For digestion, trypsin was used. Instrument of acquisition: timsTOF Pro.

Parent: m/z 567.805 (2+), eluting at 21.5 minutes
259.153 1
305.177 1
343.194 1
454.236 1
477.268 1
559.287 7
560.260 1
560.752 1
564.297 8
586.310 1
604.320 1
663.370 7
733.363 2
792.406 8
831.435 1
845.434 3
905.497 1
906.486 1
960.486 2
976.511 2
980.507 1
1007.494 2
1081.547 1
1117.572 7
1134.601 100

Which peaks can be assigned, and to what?
y3 = 305.177, y5 = 477.268, y6 = 564.297, y7 = 663.370, y8 = 792.406, y9 = 905.497, y10 = 976.511, b4 = 343.194, b5-18 = 454.236, prec-17(2+) = 559.287, prec = 1134.601

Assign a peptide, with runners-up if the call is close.
ASAIEVSATSAK
Estimated probability: 99%